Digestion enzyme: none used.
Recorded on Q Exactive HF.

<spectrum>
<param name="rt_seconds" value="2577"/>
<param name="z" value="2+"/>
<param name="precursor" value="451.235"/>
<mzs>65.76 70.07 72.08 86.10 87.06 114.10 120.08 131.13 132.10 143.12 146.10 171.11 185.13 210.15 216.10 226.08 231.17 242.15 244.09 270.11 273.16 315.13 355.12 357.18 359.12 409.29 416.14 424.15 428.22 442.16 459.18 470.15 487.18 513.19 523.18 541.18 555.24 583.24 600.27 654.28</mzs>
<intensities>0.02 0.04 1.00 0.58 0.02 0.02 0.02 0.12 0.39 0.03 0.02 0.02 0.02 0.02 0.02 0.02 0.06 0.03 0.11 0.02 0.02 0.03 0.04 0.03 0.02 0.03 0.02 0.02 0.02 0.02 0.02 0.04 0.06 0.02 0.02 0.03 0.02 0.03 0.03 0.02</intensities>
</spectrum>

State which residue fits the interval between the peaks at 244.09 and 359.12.
The spacing comes out at 115.03. That corresponds to aspartate (D), residue mass 115.03.

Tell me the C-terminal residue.
L/I, that is, leucine or isoleucine.

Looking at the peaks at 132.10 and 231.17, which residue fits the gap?
A residue mass of 99.07, that of valine (V), matches the observed gap of 99.07.

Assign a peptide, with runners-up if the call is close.
- NEDGALAVL: 99%

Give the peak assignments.
72.08  V immonium
86.10  L/I immonium
132.10  y1
244.09  b2
487.18  b5
231.17  y2
470.15  b5-NH3
600.27  b6
357.18  int(DGAL)
583.24  b6-NH3
242.15  int(GAL)
143.12  int(AV-CO)
216.10  a2
654.28  b7-NH3
359.12  b3
87.06  a1
185.13  int(AL)
226.08  b2-H2O
171.11  int(AV)
459.18  a5
416.14  b4